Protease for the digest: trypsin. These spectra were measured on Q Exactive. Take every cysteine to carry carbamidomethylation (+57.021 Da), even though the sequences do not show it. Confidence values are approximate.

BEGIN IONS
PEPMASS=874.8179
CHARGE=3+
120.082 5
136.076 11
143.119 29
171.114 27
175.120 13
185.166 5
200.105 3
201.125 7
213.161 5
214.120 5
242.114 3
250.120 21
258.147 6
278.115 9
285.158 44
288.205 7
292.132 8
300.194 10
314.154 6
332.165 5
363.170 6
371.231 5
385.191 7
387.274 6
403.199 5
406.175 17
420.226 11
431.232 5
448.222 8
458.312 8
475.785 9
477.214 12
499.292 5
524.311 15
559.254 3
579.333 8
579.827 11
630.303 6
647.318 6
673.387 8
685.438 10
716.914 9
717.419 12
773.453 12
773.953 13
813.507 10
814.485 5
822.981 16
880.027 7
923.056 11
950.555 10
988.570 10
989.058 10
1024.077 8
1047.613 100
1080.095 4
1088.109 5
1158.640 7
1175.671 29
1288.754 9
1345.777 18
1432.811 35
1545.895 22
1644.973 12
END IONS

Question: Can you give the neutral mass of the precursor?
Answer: 2621.432 Da, the result of (m/z minus 1.00728) times 3.

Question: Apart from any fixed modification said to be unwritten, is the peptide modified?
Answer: Negative.

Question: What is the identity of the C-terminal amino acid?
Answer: Residue: arginine (R).

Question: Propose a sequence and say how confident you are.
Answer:
* AVNYQAMSIVLSGIQPHQNLAVIR: 99%

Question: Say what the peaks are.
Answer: 175.120 -> y(1); 288.205 -> y(2); 387.274 -> y(3); 458.312 -> y(4); 685.438 -> y(6); 813.507 -> y(7); 950.555 -> y(8); 475.785 -> y(8)(2+); 1047.613 -> y(9); 524.311 -> y(9)(2+); 1175.671 -> y(10); 1288.754 -> y(11); 1345.777 -> y(12); 673.387 -> y(12)(2+); 1432.811 -> y(13); 716.914 -> y(13)(2+); 1545.895 -> y(14); 773.453 -> y(14)(2+); 1644.973 -> y(15); 822.981 -> y(15)(2+); 923.056 -> y(17)(2+); 988.570 -> y(18)(2+); 1024.077 -> y(19)(2+); 1088.109 -> y(20)(2+); 171.114 -> b(2); 285.158 -> b(3); 448.222 -> b(4); 647.318 -> b(6); 1158.640 -> y(10)-NH3; 579.827 -> y(10)-NH3(2+); 559.254 -> b(5)-NH3; 143.119 -> a(2); 420.226 -> a(4); 185.166 -> IV-CO internal; 200.105 -> QA internal; 201.125 -> SI internal; 213.161 -> IV internal; 214.120 -> VN internal; 250.120 -> NY-CO internal; 258.147 -> LSG internal; 278.115 -> NY internal; 292.132 -> YQ internal; 300.194 -> SIV internal; 314.154 -> MSI-H2O internal; 332.165 -> MSI internal; 363.170 -> YQA internal; 371.231 -> LSGI internal; 406.175 -> NYQ internal; 431.232 -> MSIV internal; 477.214 -> NYQA internal; 136.076 -> imm Y; 717.419 -> y(13)(2+) M+1; 773.953 -> y(14)(2+) M+1